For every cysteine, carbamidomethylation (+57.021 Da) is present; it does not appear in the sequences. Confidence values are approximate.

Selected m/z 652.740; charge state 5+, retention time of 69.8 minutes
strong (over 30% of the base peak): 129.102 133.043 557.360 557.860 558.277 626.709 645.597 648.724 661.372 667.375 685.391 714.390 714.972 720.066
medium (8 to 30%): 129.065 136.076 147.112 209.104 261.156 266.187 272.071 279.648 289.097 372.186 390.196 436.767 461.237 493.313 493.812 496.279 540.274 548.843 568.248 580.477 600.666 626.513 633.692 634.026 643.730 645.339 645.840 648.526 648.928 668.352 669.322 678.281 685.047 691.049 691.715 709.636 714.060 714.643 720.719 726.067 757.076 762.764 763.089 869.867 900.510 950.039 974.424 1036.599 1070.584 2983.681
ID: HAEMVHTGLKLERALLVTASQCQQPAENK 0.90
PTMs: only the fixed ones; Chemical formula: C138H231N43O44S2; Intensity explained: 40%; Bond coverage: 13 of 28; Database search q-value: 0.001; From protein: Adenylyl cyclase-associated protein 1 (CAP1, Q01518); Protein positions: 72-100; Taxon: Homo sapiens; Neutral mass: 3258.664 Da
Peak identities: 147.11 -> y1 +K | 261.16 -> y2 +N | 390.20 -> y3 +E | 461.24 -> y4 +A | 558.28 -> y5 +P | 279.65 -> y5²⁺ | 974.42 -> y8 +CQQ | 209.10 -> b2 +HA | 568.25 -> b5 +EMV | 900.51 -> b16²⁺ | 600.67 -> b16³⁺ | 950.04 -> b17²⁺ +V | 633.69 -> b17³⁺ | 667.38 -> b18³⁺ +T | 691.05 -> b19³⁺ +A | 720.07 -> b20³⁺ +S | 762.76 -> b21³⁺ +Q | 129.10 -> y1-H2O | 372.19 -> y3-H2O | 540.27 -> y5-H2O | 669.32 -> y6-NH3 | 1070.58 -> b20-H2O²⁺ | 133.04 -> immonium C(cam) | 634.03 -> b17³⁺ iso1

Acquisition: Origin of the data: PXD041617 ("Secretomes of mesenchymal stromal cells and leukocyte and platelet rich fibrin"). Sample source (organism): Homo sapiens. Recorded for this sample: material: L-PRF conditioned medium; extract: conditioned medium, 3 kDa ultrafiltration. The sample was digested using trypsin. Fragment spectra were generated by HCD and measured on LTQ Orbitrap Elite.